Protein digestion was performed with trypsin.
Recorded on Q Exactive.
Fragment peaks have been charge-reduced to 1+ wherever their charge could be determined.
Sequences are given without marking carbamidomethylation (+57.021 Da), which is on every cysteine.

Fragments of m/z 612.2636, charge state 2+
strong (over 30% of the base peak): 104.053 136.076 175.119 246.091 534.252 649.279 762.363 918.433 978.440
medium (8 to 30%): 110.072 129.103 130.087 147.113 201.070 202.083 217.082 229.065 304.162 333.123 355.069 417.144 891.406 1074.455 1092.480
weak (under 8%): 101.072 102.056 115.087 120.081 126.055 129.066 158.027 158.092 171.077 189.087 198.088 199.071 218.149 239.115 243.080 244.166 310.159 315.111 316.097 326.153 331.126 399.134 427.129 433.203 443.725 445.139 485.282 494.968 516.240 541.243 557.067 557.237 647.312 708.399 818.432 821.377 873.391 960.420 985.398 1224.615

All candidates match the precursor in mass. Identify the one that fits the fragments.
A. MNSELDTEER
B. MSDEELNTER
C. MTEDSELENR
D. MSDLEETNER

A fits best.

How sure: 99%
Marked peaks:
y_1 175.119
y_2 304.162
y_3 433.203
y_4 534.252
y_5 649.279
y_6 762.363
y_7 891.406
y_8 978.440
y_9 1092.480
b_2 246.091
b_3 333.123
y_1-17 158.092
y_4-18 516.240
y_7-18 873.391
y_8-18 960.420
b_2-17 229.065
b_3-18 315.111
b_3-17 316.097
b_4-17 445.139
b_5-18 557.237
internal SE-28 189.087
internal SE-18 199.071
internal NS 202.083
internal SE 217.082
internal NSE 331.126
imm(E) 102.056
imm(M) 104.053